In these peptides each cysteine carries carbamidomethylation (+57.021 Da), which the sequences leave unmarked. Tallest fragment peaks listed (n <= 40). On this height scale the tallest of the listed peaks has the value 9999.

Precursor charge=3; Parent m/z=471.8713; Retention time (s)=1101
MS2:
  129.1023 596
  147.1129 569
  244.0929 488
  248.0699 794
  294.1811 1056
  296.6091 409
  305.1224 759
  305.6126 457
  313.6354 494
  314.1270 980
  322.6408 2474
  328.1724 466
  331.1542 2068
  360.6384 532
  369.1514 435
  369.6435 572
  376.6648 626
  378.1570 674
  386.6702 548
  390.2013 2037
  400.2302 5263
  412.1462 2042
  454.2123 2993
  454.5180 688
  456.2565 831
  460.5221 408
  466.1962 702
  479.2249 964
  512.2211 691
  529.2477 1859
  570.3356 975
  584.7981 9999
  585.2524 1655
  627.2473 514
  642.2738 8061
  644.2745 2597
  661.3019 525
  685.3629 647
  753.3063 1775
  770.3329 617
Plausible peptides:
1. GNRSNDQGMCFK (0.99)
Modifications: only the fixed ones
Chemical formula: C55H88N20O20S2
Explained intensity: 49%
Backbone bonds with an ion: 8 of 11
Precursor neutral mass: 1412.592 Da
Peak annotations: 129.10 y1-H2O+ | 147.11 y1+ | 244.09 internal-DQ | 294.18 y2+ | 313.64 b6-H2O++ | 314.13 b6-NH3++ | 322.64 b6++ | 328.17 b3+ | 378.16 b7-NH3++ | 386.67 b7++ | 454.21 y3+ | 466.20 precursor-NH3+++ | 512.22 b5-NH3+ | 529.25 b5+ | 585.25 y4+ | 627.25 b6-NH3+ | 642.27 y5+ | 644.27 b6+ | 753.31 y6-NH3+ | 770.33 y6+

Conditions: Sample details: run type: standard. Precursors were fragmented using HCD. Material: synthetic peptides.